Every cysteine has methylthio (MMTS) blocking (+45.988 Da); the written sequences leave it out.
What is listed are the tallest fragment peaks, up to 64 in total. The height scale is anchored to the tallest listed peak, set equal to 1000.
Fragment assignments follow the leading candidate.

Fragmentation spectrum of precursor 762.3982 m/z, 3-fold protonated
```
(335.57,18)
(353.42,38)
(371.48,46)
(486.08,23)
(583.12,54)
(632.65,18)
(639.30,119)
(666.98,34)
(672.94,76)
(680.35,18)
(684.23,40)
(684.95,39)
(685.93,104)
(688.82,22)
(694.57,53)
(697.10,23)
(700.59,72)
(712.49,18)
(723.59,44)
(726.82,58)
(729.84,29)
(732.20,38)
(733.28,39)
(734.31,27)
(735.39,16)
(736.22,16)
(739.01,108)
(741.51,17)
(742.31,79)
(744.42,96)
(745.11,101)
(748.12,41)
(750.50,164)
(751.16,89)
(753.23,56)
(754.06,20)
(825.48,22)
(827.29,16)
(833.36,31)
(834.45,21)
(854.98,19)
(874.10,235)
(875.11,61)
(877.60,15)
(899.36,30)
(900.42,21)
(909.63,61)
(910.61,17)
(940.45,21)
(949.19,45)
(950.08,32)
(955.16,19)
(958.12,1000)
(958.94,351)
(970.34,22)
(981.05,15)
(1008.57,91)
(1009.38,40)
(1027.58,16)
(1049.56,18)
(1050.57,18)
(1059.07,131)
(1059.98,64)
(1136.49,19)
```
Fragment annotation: y19 3+ 639.30; b14 2+ 726.82; y22 3+ 739.01; y16 2+ 825.48; y9 833.36; y9 isotope 834.45; y17 2+ 874.10; y18 2+ 909.63; y19 2+ 958.12; y20 2+ 1008.57; y21 2+ 1059.07
Suggested sequence: APTTPAPSANIFFHGGSISSTPK, highly likely
Elemental formula: C103H157N27O32; Calculated mass: 2284.1488 Da; Explained intensity: 44%; Cleavages seen: 8 of 22; From protein: Chitinase-like protein (A0A8K1P6M2); Protein positions: 1318-1340; Order not shown by the fragments: S8-H14, G15-K23

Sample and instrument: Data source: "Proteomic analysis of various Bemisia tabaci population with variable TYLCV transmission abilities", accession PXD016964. Biological source: Bemisia tabaci. Recorded for this sample: material: whole adult insects; medium: cotton seedlings. Digestion: trypsin. Which instrument? LTQ Orbitrap Velos. Expect fragment mass errors of up to 0.5 m/z.